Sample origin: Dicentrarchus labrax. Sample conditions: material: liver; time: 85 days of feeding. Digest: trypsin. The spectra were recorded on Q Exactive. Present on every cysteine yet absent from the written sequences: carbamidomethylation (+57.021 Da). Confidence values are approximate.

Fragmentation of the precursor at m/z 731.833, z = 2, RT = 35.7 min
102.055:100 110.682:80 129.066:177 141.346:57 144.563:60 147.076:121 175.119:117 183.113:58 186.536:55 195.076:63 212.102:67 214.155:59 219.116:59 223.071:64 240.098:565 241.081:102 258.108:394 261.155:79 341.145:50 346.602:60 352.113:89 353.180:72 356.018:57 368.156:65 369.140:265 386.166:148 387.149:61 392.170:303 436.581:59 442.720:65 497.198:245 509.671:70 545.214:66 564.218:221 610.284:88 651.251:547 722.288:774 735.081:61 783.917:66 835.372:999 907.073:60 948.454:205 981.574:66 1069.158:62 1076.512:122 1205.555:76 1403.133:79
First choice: EQEQILASGDCGR
Confidence: very strong
Elemental formula: C57H95N19O24S; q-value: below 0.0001; Protein match: Spectrin beta chain (sptbn2, A0A8C4DBY1)
Fragment assignments: 102.06 = a1, 175.12 = y1, 240.10 = b2-H2O, 241.08 = b2-NH3, 258.11 = b2, 368.16 = QEQ-H2O internal, 369.14 = b3-H2O, 386.17 = QEQ internal, 387.15 = b3, 392.17 = y3, 497.20 = b4-H2O, 564.22 = y5, 610.28 = b5-H2O, 651.25 = y6, 722.29 = y7, 835.37 = y8, 948.45 = y9, 1076.51 = y10, 1205.56 = y11